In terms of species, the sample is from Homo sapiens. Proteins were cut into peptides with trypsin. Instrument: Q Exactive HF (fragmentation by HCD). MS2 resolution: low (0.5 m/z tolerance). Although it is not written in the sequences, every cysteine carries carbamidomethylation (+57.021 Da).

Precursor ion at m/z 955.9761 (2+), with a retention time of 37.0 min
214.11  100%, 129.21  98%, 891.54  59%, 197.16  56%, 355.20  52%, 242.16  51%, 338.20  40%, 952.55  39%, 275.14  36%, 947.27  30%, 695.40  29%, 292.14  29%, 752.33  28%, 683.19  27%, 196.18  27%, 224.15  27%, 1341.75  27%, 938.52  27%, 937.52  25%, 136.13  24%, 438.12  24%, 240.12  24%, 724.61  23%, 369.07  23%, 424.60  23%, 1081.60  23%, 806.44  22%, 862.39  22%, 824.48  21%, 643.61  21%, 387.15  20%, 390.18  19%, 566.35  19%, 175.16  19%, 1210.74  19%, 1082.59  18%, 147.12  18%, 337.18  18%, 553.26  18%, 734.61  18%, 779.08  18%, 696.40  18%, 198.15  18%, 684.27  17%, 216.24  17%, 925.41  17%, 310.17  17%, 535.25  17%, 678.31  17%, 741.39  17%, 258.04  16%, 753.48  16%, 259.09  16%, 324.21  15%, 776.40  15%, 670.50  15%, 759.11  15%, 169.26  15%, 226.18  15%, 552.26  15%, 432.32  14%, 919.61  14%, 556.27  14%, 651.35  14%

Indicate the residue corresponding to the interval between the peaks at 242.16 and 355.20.
The interval measures 113.04 and matches leucine or isoleucine (L/I), residue mass 113.08.

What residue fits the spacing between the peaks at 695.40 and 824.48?
The residue matching the gap of 129.08 is glutamate (E), residue mass 129.04.

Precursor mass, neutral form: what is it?
The expression (m/z − 1.00728) × 2 evaluates to 1909.938 Da.

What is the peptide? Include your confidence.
{"QLLSQMEEKEEQYKK": 0.99}

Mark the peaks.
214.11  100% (a2), 129.21  98% (y1-18 or y2-18(2+)), 891.54  59% (?), 197.16  56% (?), 355.20  52% (b3), 242.16  51% (b2), 338.20  40% (b3-17), 952.55  39% (y7), 275.14  36% (y2), 947.27  30% (prec-18(2+)), 695.40  29% (y5), 292.14  29% (?), 752.33  28% (?), 683.19  27% (?), 196.18  27% (?), 224.15  27% (b2-18), 1341.75  27% (y10), 938.52  27% (?), 937.52  25% (?), 136.13  24% (imm(Y)), 438.12  24% (?), 240.12  24% (?), 724.61  23% (?), 369.07  23% (?), 424.60  23% (?), 1081.60  23% (y8), 806.44  22% (y6-18), 862.39  22% (?), 824.48  21% (y6), 643.61  21% (?), 387.15  20% (?), 390.18  19% (?), 566.35  19% (y4), 175.16  19% (?), 1210.74  19% (y9), 1082.59  18% (y8 isotope), 147.12  18% (y1), 337.18  18% (b3-18), 553.26  18% (b5-17), 734.61  18% (?), 779.08  18% (y12(2+)), 696.40  18% (?), 198.15  18% (?), 684.27  17% (?), 216.24  17% (?), 925.41  17% (?), 310.17  17% (?), 535.25  17% (?), 678.31  17% (y5-17), 741.39  17% (?), 258.04  16% (?), 753.48  16% (?), 259.09  16% (?), 324.21  15% (?), 776.40  15% (?), 670.50  15% (?), 759.11  15% (?), 169.26  15% (?), 226.18  15% (?), 552.26  15% (b5-18), 432.32  14% (?), 919.61  14% (?), 556.27  14% (?), 651.35  14% (?)